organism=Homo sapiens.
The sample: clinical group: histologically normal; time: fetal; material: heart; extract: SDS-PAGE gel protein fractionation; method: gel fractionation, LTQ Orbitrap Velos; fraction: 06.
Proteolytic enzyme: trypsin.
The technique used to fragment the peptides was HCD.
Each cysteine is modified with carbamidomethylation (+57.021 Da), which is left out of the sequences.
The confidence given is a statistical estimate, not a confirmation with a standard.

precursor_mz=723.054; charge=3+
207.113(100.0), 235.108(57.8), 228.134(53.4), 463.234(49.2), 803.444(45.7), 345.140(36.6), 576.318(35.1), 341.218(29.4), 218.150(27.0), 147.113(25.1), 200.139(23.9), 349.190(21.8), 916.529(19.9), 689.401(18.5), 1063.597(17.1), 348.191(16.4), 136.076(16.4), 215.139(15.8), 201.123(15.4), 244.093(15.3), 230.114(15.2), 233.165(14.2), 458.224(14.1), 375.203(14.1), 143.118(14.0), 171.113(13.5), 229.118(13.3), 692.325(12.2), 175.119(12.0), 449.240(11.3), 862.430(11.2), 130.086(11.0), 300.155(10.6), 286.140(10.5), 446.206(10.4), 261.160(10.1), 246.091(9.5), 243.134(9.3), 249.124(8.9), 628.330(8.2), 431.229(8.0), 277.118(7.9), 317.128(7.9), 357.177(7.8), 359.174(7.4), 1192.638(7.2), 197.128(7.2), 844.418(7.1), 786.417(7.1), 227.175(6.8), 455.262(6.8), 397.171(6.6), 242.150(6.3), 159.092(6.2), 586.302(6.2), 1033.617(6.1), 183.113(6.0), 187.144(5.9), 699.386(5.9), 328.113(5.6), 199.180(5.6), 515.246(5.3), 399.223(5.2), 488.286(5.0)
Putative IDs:
  SFITQDLGLEFLNLINMAK (very high)
Modified residues: none | Molecular formula: C99H159N23O29S | Bond coverage: 15 of 18 | From protein: Coiled-coil domain-containing protein 141 (CCDC141, Q6ZP82) | Protein positions: 617-635 | Measured neutral mass: 2166.140 Da | Stretches of unproven order: S1-F2, Q5-D6, L7-G8
What each peak is:
mz,ion
130.09,y1-NH3+
143.12,internal LG-CO
147.11,y1+
171.11,internal LG
187.14,internal IT-CO
197.13,internal IT-H2O
199.18,internal LI-CO
200.14,y2-H2O+
201.12,y2-NH3+
207.11,a2+
215.14,internal IT
218.15,y2+
227.18,internal LI
228.13,internal LN
229.12,internal DL
230.11,internal TQ
233.17,internal FI-CO
235.11,b2+
243.13,internal LE
244.09,internal QD
246.09,internal NM
249.12,internal EF-CO
261.16,internal FI
277.12,internal EF
286.14,internal DLG
300.16,internal GLE
317.13,internal NMA
341.22,internal LNL
345.14,internal TQD
348.19,b3+
349.19,y3+
357.18,internal QDL
359.17,internal INM
375.20,internal FLN
399.22,internal DLGL
431.23,b4-H2O+
446.21,y4-NH3+
449.24,b4+
455.26,internal NLIN
458.22,internal ITQD
463.23,y4+
488.29,internal FLNL
576.32,y5+
689.40,y6+
692.33,b6+
786.42,y7-NH3+
803.44,y7+
844.42,b8-H2O+
862.43,b8+
916.53,y8+
1063.60,y9+
1192.64,y10+